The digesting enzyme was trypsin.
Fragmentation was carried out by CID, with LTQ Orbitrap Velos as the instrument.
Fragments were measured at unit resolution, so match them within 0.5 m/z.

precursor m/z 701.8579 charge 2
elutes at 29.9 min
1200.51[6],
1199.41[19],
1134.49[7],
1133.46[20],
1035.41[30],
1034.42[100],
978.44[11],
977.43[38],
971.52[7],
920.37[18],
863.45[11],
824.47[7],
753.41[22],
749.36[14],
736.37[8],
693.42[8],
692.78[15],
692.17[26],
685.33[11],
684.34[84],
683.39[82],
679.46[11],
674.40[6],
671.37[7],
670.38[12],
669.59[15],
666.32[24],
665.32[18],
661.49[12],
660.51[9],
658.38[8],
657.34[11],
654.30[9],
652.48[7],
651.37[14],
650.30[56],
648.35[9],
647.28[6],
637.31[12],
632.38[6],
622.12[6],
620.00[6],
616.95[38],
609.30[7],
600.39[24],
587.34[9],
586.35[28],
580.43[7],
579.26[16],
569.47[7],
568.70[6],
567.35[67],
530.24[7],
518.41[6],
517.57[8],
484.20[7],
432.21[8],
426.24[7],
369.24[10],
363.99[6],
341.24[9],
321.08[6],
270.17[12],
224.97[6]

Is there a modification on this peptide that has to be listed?
Yes, modified as follows: oxidation on M11.

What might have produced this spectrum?
  VGVIGGGNVAM[Oxidation]DAAR (prob. 95%)

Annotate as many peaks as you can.
ion	m/z
a_4	341.24
b_4	369.24
b_5	426.24
y_4	432.21
y_5	579.26
y_5+i	580.43
y_6-H2O	632.38
b_8-NH3	637.31
y_6	650.30
y_6+i	651.37
b_8	654.30
precursor-H2O(2+)	692.78
b_9-NH3	736.37
y_7	749.36
b_9	753.41
b_10	824.47
y_8	863.45
y_9	920.37
b_11	971.52
y_10	977.43
y_10+i	978.44
y_11	1034.42
y_11+i	1035.41